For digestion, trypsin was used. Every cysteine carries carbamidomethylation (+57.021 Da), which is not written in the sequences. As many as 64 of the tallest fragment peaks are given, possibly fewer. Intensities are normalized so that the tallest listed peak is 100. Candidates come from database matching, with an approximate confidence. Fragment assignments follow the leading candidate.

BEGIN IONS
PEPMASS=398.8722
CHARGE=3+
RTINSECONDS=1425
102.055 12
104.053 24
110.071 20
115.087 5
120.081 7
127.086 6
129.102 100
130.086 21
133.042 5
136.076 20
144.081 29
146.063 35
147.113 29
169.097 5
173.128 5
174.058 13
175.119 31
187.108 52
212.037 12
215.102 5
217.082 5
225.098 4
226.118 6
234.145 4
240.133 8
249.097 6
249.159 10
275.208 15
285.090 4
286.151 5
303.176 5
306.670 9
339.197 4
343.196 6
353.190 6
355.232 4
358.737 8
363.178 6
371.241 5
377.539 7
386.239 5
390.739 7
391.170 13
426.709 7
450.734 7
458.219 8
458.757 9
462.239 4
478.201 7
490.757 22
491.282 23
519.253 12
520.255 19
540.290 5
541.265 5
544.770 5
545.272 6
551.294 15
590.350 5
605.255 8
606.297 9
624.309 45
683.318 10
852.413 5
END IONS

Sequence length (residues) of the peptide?
A total of 10 residues.

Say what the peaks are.
147.11 (y1) | 275.21 (y2) | 491.28 (y4) | 590.35 (y5) | 852.41 (y7) | 426.71 (y7²⁺) | 490.76 (y8²⁺) | 540.29 (y9²⁺) | 215.10 (b2) | 343.20 (b3) | 458.22 (b4) | 605.26 (b5) | 129.10 (y1-H2O) | 130.09 (y1-NH3) | 386.24 (y3-H2O) | 458.76 (y8-CH4SO²⁺) | 541.27 (b5-CH4SO) | 187.11 (a2) | 377.54 (p-CH4SO³⁺) | 102.06 (Imm-E) | 104.05 (Imm-M)

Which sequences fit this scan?
DVKDM[Oxidation]VSEKK
ID confidence: 99%

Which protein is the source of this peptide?
Nebulin (Neb, A0A571BF58), residues 5945 to 5954.

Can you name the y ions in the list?
y1, y2, y4, y5, y7, y8 and y9.

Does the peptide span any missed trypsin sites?
n = 2; after K3 and K9.